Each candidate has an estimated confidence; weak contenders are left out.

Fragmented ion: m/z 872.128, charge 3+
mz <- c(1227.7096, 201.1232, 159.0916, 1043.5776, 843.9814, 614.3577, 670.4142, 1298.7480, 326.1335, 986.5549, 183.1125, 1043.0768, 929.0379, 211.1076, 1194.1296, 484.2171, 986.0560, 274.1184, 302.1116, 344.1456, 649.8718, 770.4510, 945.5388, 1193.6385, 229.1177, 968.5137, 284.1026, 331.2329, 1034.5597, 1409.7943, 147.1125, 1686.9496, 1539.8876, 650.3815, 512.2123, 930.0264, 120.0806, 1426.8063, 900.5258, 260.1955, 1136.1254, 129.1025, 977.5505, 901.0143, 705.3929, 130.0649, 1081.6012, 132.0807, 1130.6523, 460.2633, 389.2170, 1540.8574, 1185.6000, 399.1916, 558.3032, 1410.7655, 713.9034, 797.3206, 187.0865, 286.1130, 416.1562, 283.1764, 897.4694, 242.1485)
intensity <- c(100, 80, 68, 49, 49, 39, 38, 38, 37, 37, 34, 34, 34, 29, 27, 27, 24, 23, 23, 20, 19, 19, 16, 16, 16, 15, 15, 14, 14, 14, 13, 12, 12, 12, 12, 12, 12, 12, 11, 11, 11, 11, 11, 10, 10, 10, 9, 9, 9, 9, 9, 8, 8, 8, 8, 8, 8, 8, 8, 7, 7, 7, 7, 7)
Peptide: EVDWNNGIFLQAPGKFQPLEALK
Confidence: 99%
PTMs: none
Chemical formula: C122H184N30O34
Calculated mass: 2613.3591 Da
Cleavages seen: 17 of 22
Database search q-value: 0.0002
Observed mass: 2613.362 Da
Explained peaks: immonium F 120.0806; y1-H2O 129.1025; y1 147.1125; immonium W 159.0916; a2 201.1232; b2-H2O 211.1076; b2 229.1177; internal LQ 242.1485; y2 260.1955; internal DW-CO 274.1184; internal PGK 283.1764; internal NNG 286.1130; internal DW 302.1116; b3-H2O 326.1335; y3 331.2329; b3 344.1456; internal FLQ 389.2170; internal DWN 416.1562; b4-H2O 512.2123; internal PGKFQ 558.3032; y11²⁺ 614.3577; y12²⁺ 649.8718; y6 670.4142; y13-NH3²⁺ 705.3929; y13²⁺ 713.9034; y14²⁺ 770.4510; b7-H2O 797.3206; y15²⁺ 843.9814; y16²⁺ 900.5258; y17²⁺ 929.0379; y8 945.5388; y18-NH3²⁺ 977.5505; y18²⁺ 986.0560; y18²⁺+i 986.5549; y19-NH3²⁺ 1034.5597; y19²⁺ 1043.0768; y19²⁺+i 1043.5776; y10 1130.6523; y20²⁺ 1136.1254; y21²⁺ 1193.6385; y11 1227.7096; y12 1298.7480; y13-NH3 1409.7943; y13 1426.8063; y14 1539.8876; y15 1686.9496

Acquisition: Digestion protease: trypsin. These are HCD spectra.